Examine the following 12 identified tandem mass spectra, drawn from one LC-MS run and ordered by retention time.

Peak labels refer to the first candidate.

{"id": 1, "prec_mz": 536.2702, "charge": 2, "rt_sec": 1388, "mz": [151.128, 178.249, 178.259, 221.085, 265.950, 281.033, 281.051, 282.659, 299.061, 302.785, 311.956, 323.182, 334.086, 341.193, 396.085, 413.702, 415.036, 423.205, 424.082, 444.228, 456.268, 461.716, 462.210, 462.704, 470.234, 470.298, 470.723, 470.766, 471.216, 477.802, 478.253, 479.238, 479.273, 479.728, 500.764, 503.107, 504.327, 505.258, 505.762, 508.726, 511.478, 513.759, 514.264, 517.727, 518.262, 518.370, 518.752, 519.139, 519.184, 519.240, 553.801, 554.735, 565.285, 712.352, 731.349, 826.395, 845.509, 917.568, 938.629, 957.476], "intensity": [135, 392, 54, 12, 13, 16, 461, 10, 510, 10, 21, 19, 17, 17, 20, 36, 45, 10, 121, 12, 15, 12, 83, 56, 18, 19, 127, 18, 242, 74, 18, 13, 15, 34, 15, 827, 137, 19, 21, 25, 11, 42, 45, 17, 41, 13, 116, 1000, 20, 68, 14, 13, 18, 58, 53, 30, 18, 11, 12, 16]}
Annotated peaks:
323.182,b3-H2O+
341.193,b3+
413.702,b7++
444.228,y7++
461.716,b8-H2O++
462.210,b8-NH3++
470.723,b8++
478.253,b4+
565.285,b5+
712.352,b6+
731.349,y6+
826.395,b7+
Plausible peptides:
1. SPRHSFNNL, 90%
Share of listed intensity explained: 9%
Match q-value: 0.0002
Observed mass: 1070.526 Da

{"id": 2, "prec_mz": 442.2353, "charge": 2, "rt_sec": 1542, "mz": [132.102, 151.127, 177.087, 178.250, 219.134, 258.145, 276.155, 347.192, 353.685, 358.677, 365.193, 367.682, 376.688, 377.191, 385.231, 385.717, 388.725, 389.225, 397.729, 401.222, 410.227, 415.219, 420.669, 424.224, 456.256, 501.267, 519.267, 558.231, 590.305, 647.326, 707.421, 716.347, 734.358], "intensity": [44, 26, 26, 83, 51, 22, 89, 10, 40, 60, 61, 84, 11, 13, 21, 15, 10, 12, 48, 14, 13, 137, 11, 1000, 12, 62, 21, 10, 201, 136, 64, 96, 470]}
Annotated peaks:
132.102,y1+
219.134,y2+
258.145,y3-H2O+
276.155,y3+
347.192,y4+
365.193,b3-H2O+
367.682,b8-H2O++
376.688,b8++
501.267,y6+
519.267,b5-H2O+
590.305,b6-H2O+
647.326,b7-H2O+
734.358,b8-H2O+
Plausible peptides:
1. EPRPGAGSL, 99%
Share of listed intensity explained: 42%
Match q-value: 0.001
Observed mass: 882.456 Da

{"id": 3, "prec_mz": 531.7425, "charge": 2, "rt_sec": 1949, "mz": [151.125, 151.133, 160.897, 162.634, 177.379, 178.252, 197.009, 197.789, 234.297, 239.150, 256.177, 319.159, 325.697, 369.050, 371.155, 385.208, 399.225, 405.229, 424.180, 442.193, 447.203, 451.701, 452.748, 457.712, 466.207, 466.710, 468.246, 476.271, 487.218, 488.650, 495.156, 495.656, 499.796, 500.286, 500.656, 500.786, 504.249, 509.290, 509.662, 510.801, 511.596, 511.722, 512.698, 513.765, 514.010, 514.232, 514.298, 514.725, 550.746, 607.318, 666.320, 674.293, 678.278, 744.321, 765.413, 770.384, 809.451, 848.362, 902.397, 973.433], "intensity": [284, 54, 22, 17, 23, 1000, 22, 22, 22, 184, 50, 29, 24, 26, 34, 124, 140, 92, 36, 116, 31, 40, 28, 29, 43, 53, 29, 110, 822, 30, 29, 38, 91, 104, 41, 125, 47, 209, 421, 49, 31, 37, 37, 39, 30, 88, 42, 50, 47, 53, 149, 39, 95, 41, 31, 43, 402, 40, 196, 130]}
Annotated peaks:
319.159,y4+
385.208,b4+
468.246,b5-CH4SO+
514.232,b5-H2O+
678.278,y7+
744.321,b7+
902.397,b9+
973.433,b10+
Plausible peptides:
1. ALAEM(+15.99)PDSAAA, 90%
Share of listed intensity explained: 12%
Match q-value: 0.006
Observed mass: 1061.470 Da

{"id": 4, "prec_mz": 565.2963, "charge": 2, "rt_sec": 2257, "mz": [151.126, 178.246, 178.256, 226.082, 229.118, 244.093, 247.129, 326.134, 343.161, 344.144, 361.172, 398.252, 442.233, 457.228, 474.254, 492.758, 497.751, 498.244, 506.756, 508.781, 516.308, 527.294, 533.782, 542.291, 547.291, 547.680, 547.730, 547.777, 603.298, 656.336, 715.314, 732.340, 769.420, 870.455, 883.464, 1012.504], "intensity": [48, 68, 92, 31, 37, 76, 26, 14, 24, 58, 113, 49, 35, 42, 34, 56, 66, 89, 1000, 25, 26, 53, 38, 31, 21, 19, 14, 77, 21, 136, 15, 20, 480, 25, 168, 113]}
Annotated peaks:
226.082,internal NE-H2O
229.118,y2-H2O+
244.093,internal NE
247.129,y2+
343.161,y3-H2O+
344.144,y3-NH3+
361.172,y3+
398.252,b3+
442.233,b7++
457.228,y4-NH3+
474.254,y4+
497.751,b8-H2O++
498.244,b8-NH3++
506.756,b8++
527.294,b4+
603.298,y5+
656.336,b5+
715.314,y6-NH3+
732.340,y6+
769.420,b6+
883.464,b7+
1012.504,b8+
Plausible peptides:
1. RLQEEINEV, 99%
Share of listed intensity explained: 83%
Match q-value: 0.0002
Observed mass: 1128.578 Da

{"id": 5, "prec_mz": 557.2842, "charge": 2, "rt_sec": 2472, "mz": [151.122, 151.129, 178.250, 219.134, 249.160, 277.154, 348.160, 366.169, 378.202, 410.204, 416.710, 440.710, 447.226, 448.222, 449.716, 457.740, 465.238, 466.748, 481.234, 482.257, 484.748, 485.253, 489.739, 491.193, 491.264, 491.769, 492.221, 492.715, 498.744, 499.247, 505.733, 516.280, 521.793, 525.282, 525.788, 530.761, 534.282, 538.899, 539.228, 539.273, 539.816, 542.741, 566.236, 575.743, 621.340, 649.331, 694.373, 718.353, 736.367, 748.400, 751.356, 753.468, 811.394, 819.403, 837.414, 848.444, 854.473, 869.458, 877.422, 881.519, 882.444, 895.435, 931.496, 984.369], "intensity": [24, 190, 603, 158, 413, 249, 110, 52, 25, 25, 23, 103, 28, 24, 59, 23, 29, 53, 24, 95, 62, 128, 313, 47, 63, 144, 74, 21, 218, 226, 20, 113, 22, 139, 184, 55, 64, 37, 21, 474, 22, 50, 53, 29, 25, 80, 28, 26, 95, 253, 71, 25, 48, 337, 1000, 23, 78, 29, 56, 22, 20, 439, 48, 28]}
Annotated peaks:
219.134,y2+
249.160,a2+
277.154,b2+
348.160,y3-H2O+
366.169,y3+
378.202,b3+
410.204,y7-H2O++
447.226,y4-H2O+
448.222,b7++
465.238,y4+
466.748,y8-H2O++
489.739,b8-H2O++
498.744,b8++
499.247,b8++ 13C
525.282,precursor-CH4SO++
525.788,precursor-CH4SO++ 13C
621.340,y5+
649.331,b5+
718.353,y6-H2O+
736.367,y6+
748.400,b6+
819.403,y7-H2O+
837.414,y7+
877.422,b7-H2O+
895.435,b7+
Plausible peptides:
1. YLTDRVM(+15.99)TV, 99%
Share of listed intensity explained: 60%
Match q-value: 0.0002
Observed mass: 1112.554 Da

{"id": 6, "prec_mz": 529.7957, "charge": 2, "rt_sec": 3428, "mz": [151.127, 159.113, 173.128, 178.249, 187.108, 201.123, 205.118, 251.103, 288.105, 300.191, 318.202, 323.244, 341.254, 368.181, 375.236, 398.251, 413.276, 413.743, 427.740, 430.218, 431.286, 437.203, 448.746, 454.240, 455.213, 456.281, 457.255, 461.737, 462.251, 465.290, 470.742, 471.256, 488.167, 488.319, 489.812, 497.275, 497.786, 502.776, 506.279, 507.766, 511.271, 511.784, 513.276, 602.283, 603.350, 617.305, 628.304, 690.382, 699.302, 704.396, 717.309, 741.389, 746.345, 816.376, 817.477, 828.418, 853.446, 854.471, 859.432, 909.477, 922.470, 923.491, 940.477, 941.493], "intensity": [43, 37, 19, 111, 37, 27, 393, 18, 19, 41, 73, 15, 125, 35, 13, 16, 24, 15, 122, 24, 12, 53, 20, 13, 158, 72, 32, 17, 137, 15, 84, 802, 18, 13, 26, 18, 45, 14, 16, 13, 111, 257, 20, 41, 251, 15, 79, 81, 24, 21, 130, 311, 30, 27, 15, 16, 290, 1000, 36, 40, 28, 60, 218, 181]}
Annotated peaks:
173.128,internal LS-CO
187.108,y2-H2O+
201.123,internal LS
205.118,y2+
300.191,y3-H2O+
318.202,y3+
398.251,b3+
413.276,y4-H2O+
427.740,b7++
431.286,y4+
462.251,b8-H2O++
471.256,b8++
513.276,b4+
628.304,b5+
741.389,b6+
854.471,b7+
923.491,b8-H2O+
Plausible peptides:
1. RQIDDILSV, 99%
Share of listed intensity explained: 52%
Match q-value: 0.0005
Observed mass: 1057.577 Da
Probably mixed in: KIVDFSYSV/2 at m/z 529.28, with b3+ 341.254, y3+ 368.181, y4+ 455.213, b4+ 456.281, y5+ 602.283, b5+ 603.350, b6+ 690.382, y6+ 717.309, y7+ 816.376, b7+ 853.446, b8+ 940.477

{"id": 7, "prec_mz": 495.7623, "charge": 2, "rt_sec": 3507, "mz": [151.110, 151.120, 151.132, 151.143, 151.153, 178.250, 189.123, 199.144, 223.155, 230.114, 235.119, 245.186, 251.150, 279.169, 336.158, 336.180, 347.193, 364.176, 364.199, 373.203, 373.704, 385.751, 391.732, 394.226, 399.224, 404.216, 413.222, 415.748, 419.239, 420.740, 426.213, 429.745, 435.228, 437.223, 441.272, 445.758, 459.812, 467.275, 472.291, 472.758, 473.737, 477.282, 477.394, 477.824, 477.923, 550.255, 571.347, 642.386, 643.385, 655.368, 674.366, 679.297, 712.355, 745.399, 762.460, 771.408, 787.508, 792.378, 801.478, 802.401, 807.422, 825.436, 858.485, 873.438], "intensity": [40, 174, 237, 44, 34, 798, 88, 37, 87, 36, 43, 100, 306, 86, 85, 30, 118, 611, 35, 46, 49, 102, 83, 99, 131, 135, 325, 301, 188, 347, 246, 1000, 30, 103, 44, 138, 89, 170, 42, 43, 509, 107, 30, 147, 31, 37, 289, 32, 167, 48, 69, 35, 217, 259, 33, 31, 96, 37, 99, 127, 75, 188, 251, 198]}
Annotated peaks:
189.123,y2+
199.144,b2+
336.158,y3+
435.228,y4+
441.272,b4+
550.255,y5+
655.368,b6+
679.297,y6+
792.378,y7+
802.401,b7+
873.438,b8+
Plausible peptides:
1. VVLEDVM(+15.99)AV, 90%
Share of listed intensity explained: 8%
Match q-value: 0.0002
Observed mass: 989.510 Da

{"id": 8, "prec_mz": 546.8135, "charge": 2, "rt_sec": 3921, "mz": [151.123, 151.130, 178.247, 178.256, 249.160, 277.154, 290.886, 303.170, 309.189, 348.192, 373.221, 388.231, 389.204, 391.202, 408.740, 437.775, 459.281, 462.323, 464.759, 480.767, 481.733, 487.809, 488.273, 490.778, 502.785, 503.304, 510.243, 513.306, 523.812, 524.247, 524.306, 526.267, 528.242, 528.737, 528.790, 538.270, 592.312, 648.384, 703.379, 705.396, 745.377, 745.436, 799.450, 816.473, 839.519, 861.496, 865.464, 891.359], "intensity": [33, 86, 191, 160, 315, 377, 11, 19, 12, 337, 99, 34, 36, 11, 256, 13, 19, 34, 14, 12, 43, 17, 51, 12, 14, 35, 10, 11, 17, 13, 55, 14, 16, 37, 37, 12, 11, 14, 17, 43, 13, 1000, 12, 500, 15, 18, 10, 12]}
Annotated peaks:
249.160,a2+
277.154,b2+
348.192,b3+
373.221,y6++
388.231,y3+
408.740,y7++
488.273,b8++
592.312,b5+
648.384,y5+
705.396,b6+
745.436,y6+
799.450,y7-NH3+
816.473,y7+
861.496,b7+
Plausible peptides:
1. YLAPFLRNV, 99%
Share of listed intensity explained: 74%
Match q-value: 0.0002
Observed mass: 1091.612 Da

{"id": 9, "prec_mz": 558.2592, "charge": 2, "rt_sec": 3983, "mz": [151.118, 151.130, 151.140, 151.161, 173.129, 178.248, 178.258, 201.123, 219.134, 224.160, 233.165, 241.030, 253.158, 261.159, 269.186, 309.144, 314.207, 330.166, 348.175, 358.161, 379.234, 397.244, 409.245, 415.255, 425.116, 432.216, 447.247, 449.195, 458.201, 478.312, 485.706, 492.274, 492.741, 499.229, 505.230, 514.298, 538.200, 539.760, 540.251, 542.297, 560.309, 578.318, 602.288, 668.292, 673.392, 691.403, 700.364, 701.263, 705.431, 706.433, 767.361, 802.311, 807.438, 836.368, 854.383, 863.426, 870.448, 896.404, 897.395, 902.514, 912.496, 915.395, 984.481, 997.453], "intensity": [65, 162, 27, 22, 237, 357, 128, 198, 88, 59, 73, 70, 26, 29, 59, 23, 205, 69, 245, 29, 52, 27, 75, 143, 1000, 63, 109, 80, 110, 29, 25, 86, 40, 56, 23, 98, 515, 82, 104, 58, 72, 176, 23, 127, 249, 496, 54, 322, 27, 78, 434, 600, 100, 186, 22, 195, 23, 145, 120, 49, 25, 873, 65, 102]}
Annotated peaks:
173.129,a2+
201.123,b2+
219.134,y2+
314.207,b3+
540.251,y5+
802.311,y7+
915.395,y8+
Plausible peptides:
1. SIIDM(+15.99)AFCSI, 90%
Share of listed intensity explained: 24%
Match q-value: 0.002
Observed mass: 1114.504 Da
Probably mixed in: FIDEYVETV/2 at m/z 557.77, with b2+ 261.159, y3+ 348.175, y4+ 447.247, b4+ 505.230, b5+ 668.292, b6+ 767.361, y7+ 854.383, b7+ 896.404, b8+ 997.453

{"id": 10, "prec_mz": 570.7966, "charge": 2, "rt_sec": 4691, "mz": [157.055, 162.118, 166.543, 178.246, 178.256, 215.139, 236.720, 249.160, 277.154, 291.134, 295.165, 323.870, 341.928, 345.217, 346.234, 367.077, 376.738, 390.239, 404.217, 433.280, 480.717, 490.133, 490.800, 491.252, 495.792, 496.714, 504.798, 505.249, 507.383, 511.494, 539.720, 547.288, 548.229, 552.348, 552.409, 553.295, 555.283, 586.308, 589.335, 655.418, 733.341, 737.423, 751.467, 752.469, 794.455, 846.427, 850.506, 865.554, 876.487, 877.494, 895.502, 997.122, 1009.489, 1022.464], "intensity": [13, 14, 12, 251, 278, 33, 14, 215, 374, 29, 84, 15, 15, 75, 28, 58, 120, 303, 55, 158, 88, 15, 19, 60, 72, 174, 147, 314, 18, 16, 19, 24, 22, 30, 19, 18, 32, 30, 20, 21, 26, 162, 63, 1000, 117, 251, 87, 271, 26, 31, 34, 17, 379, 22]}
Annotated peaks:
215.139,b2+
277.154,y2-H2O+
295.165,y2+
390.239,y3-H2O+
555.283,y4+
586.308,b5+
733.341,b6+
846.427,b7+
1009.489,b8+
Plausible peptides:
1. TLIEEM(+15.99)LYL, 90%
Share of listed intensity explained: 26%
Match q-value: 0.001
Observed mass: 1139.579 Da

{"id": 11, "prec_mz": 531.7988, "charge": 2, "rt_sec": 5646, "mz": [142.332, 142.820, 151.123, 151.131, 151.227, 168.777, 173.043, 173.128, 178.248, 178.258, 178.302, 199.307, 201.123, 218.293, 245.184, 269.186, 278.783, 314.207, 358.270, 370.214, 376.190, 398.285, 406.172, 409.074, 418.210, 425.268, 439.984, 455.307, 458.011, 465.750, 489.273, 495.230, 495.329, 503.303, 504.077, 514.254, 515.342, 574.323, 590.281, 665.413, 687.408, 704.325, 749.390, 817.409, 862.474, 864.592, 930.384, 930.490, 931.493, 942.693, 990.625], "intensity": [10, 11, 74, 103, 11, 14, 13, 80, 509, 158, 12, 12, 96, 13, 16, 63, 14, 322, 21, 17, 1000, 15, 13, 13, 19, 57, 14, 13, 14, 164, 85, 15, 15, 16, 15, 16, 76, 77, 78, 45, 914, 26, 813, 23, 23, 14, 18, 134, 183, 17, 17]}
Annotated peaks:
173.128,a2+
201.123,b2+
314.207,b3+
376.190,y3+
489.273,y4+
574.323,b5+
687.408,b6+
749.390,y6+
862.474,y7+
931.493,b8+
Plausible peptides:
1. SLLPYLPM(+15.99)L, 99%
Share of listed intensity explained: 65%
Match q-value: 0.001
Observed mass: 1061.583 Da

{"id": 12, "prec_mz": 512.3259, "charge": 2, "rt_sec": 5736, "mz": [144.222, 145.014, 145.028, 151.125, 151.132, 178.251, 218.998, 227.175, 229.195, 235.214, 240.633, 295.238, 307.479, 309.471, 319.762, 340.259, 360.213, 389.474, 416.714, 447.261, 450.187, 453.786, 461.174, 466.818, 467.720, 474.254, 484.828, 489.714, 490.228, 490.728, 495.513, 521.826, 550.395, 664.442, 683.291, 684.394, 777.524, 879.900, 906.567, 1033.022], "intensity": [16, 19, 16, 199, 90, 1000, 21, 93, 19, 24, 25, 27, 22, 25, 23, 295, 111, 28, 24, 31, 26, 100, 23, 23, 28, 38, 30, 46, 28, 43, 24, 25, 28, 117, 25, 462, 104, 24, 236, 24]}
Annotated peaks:
227.175,b2+
340.259,b3+
360.213,y3+
474.254,y4+
550.395,b5+
664.442,b6+
684.394,y6+
777.524,b7+
906.567,b8+
Plausible peptides:
1. LLLPLNLEV, 99%
Share of listed intensity explained: 42%
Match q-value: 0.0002
Observed mass: 1022.637 Da

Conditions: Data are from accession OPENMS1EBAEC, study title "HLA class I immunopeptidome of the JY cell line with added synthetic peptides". The biological material was derived from Homo sapiens. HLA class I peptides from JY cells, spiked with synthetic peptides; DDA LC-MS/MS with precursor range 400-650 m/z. The sample: strain: JY cell line. Keep in mind that nobody digested this sample with a protease before measuring it. Frag. method: CID.